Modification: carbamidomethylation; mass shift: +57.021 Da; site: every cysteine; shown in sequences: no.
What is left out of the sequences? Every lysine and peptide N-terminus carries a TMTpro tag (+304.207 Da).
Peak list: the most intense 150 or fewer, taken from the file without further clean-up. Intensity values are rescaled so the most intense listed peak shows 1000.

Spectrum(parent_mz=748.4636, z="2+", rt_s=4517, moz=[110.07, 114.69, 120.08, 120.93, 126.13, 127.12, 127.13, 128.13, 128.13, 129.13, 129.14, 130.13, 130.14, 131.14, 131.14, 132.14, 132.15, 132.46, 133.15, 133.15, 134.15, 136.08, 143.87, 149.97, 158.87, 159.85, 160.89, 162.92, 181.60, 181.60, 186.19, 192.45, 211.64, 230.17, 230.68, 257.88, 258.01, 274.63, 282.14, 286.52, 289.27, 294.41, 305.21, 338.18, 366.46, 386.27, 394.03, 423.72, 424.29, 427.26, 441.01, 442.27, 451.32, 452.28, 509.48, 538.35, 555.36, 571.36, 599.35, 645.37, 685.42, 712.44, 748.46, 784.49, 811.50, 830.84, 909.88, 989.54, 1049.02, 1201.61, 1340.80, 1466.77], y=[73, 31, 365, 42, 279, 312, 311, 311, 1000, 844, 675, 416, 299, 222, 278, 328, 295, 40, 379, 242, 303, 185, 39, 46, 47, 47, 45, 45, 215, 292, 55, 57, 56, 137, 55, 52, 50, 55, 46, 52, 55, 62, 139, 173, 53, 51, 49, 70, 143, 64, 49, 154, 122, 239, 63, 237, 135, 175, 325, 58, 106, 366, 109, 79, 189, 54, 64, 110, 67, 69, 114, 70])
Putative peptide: FFLVFSK
Probability correct: 98%
Runners-up: none
Mods: only the fixed ones | Calculated mass: 1494.9096 Da | Precursor mass error: +2.1 ppm | Intensity explained: 73% | Backbone bonds with an ion: 6 of 6 | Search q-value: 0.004 | Observed mass: 1494.913 Da
Ions assigned: 451.32 = y1, 538.35 = y2, 685.42 = y3, 784.49 = y4, 452.28 = b1, 599.35 = b2, 712.44 = b3, 811.50 = b4, 424.29 = a1, 571.36 = a2, 748.46 = p++, 120.08 = immonium F, 305.21 = whole tag, 126.13 = reporter ion, 127.12 = reporter ion, 127.13 = reporter ion, 128.13 = reporter ion, 128.13 = reporter ion, 129.13 = reporter ion, 129.14 = reporter ion, 130.13 = reporter ion, 130.14 = reporter ion, 131.14 = reporter ion, 131.14 = reporter ion, 132.14 = reporter ion, 132.15 = reporter ion, 133.15 = reporter ion, 133.15 = reporter ion, 134.15 = reporter ion

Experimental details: The sample was sourced from Mus musculus. Sample details: multiplex: pooled TMTpro-16plex channels of mixed experimental conditions. The peptides result from digestion with trypsin. Spectra from Orbitrap Eclipse, fragmentation method HCD.